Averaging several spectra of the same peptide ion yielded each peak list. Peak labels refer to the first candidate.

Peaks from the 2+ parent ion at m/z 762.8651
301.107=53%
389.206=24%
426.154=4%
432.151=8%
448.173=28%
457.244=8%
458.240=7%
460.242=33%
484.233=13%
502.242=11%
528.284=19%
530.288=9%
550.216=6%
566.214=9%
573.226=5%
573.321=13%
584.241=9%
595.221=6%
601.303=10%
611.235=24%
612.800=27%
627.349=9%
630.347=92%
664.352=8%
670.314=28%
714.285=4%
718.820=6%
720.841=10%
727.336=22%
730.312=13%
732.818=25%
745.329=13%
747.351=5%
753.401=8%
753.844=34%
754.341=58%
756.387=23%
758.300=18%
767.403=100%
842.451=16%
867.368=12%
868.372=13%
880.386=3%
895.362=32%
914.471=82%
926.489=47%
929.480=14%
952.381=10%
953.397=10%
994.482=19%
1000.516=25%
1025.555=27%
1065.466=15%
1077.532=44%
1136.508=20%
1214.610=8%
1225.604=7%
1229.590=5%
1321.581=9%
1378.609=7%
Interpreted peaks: 389.206 y4 | 460.242 y5 | 573.321 y6 | 630.347 y7 | 767.403 y8 | 914.471 y9 | 1077.532 y10 | 612.800 y11^2+ | 670.314 y12^2+ | 727.336 y13^2+ | 301.107 b3 | 448.173 b4 | 611.235 b5 | 758.300 b6 | 895.362 b7 | 952.381 b8 | 1065.466 b9 | 1136.508 b10 | 1321.581 b12 | 1378.609 b13 | 718.820 y13-17^2+ | 730.312 a6 | 867.368 a7 | 753.844 precursor-18^2+ | 754.341 precursor-17^2+ | 426.154 int. DFY | 573.226 int. DFYF | 868.372 a7 isotope | 953.397 b8 isotope
Candidates:
- ANDFYFHGLAGQGK [confident, 99%]
Formula: C70H97N19O20
Calculated monoisotopic mass: 1523.7157 Da
Matched intensity: 68%
Bonds covered: 12 of 13

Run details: This one is from Zea mays. Spectra were acquired by CID fragmentation.